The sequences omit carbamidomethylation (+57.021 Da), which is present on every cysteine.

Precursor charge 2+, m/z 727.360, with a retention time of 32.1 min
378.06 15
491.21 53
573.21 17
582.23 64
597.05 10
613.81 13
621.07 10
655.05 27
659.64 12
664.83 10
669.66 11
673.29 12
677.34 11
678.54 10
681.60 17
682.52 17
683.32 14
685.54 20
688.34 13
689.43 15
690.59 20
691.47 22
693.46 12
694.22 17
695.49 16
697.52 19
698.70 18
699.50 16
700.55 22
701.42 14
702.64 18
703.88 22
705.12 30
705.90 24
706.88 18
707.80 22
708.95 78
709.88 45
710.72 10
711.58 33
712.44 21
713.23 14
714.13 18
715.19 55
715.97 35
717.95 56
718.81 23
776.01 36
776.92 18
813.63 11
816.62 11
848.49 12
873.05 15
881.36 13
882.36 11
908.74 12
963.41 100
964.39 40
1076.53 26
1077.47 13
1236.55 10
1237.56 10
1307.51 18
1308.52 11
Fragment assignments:
| m/z | ion |
|---|---|
| 378.06 | y3 +CAK |
| 491.21 | y4 +I |
| 881.36 | y7 +QFD |
| 573.21 | b5 |
| 848.49 | b7 +QF |
| 963.41 | b8 +D |
| 1076.53 | b9 +I |
| 1236.55 | b10 +C |
| 1307.51 | b11 +A |
| 717.95 | parent-H2O^2 |
| 964.39 | b8 isotope |
| 1077.47 | b9 isotope |
| 1237.56 | b10 isotope |
| 1308.52 | b11 isotope |
Hits:
  TLSRDQFDICAK | 0.99
Chemical formula: C61H100N18O21S | Theoretical neutral mass: 1452.7031 Da | Intensity explained: 27% | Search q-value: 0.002 | Protein match: Solute carrier family 12 member 4 (Slc12a4, Q9JIS8) | Residues: 314-325 | Taxon: Mus musculus

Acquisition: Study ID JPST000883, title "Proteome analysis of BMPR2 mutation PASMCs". The sample originates from Mus musculus. Conditions of this sample: material: pulmonary artery smooth muscle cells; treatment: hypoxia. Digest: trypsin. Recorded on Orbitrap Fusion ETD. The fragment scans are low resolution (about ±0.5 m/z).